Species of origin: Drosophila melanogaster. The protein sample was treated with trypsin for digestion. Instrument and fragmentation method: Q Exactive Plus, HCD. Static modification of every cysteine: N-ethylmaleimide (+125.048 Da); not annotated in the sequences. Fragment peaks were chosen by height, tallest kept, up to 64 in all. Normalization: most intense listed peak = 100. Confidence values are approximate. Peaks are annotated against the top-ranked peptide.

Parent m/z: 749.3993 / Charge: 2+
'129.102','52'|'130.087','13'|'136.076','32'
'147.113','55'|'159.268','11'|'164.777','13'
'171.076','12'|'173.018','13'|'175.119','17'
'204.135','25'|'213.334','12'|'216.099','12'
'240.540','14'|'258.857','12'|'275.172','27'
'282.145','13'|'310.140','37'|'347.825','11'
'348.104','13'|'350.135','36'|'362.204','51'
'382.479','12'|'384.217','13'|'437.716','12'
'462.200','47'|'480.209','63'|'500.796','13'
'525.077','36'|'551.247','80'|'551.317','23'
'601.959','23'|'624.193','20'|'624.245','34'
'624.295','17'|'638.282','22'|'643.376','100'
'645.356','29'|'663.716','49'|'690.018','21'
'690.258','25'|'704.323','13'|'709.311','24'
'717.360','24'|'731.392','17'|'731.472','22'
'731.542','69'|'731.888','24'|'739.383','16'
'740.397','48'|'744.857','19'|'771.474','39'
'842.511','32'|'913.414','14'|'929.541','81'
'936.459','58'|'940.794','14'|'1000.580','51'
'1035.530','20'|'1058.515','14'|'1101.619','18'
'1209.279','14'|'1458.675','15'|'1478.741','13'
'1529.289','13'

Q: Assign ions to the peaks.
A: 147.113 y1, 275.172 y2, 362.204 y3, 643.376 y6, 771.474 y7, 842.511 y8, 929.541 y9, 1000.580 y10, 500.796 y10++, 1101.619 y11, 551.317 y11++, 645.356 y13++, 310.140 b3, 129.102 y1-H2O, 130.087 y1-NH3, 480.209 b5-H2O, 551.247 b6-H2O, 638.282 b7-H2O, 709.311 b8-H2O, 282.145 a3, 740.397 p-H2O++, 216.099 SQ internal

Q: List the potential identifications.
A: (-17.03)-QPTSTASAKPALSQK
Conf.: 99%
Lower-ranked matches: -

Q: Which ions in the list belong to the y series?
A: y1, y2, y3, y6, y7, y8, y9, y10, y11 and y13.

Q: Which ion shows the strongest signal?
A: Peak m/z 643.376 -> y6: the last 6 residues (PALSQK), charge 1+.